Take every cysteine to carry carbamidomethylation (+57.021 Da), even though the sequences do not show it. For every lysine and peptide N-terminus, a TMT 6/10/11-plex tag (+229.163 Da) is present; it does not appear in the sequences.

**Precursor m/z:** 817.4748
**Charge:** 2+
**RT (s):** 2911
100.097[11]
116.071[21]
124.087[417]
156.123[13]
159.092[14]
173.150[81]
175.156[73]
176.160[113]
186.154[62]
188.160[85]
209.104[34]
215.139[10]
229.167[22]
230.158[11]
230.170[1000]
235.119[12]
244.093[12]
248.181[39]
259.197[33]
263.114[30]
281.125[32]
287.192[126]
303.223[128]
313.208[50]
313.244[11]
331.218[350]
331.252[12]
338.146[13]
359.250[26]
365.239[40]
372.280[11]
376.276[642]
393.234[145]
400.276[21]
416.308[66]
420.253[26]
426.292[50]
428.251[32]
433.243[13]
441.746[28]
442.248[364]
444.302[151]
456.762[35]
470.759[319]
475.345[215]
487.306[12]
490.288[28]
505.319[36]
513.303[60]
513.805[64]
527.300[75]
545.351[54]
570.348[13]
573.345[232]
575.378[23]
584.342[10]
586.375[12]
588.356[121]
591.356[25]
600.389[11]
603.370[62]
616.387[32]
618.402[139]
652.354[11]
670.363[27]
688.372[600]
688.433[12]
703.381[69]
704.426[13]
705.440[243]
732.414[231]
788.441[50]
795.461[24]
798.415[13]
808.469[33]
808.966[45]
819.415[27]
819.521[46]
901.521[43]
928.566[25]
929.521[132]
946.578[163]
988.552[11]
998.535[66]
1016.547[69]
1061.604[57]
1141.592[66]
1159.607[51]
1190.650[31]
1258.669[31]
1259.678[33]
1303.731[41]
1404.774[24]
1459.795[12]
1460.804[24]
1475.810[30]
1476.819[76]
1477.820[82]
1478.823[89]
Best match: TLEDQLSE[+14.0157]VK [fairly confident, 90%]
Mods: methylation on E8; Molecular formula: C66[13C]8H126N14[15N]2O24; Calculated monoisotopic mass: 1632.9340 Da; Precursor error: +0.6 ppm; Intensity explained: 56%; Cleavages seen: 8 of 9; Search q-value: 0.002; Species: Mus musculus; Precursor neutral mass: 1632.935 Da
Peak labels: 376.276 y1, 475.345 y2, 618.402 y3, 705.440 y4, 946.578 y6, 1061.604 y7, 1190.650 y8, 1303.731 y9, 331.218 b1, 444.302 b2, 573.345 b3, 688.372 b4, 929.521 b6, 1016.547 b7, 1159.607 b8, 1258.669 b9, 359.250 y1-NH3, 600.389 y3-H2O, 928.566 y6-H2O, 426.292 b2-H2O, 670.363 b4-H2O, 798.415 b5-H2O, 998.535 b7-H2O, 1141.592 b8-H2O, 303.223 a1, 416.308 a2, 545.351 a3, 901.521 a6, 988.552 a7, 808.469 precursor-H2O^2, 808.966 precursor-NH3^2, 244.093 DQ internal, 230.170 intact tag, 1259.678 b9 13C

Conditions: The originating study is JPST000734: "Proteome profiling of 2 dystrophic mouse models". Sample source (organism): Mus musculus. Sample details: strain: C57BL/6 background; material: tibialis anterior muscle; health: mixed: healthy and Duchenne muscular dystrophy models; time: 16 weeks of age; multiplexed genotypes: wild type, mdx, mdx52 (3 mice each); fraction: IEF fraction 36. The peptides result from digestion with trypsin. Fragmentation was carried out by HCD, with Q Exactive as the instrument.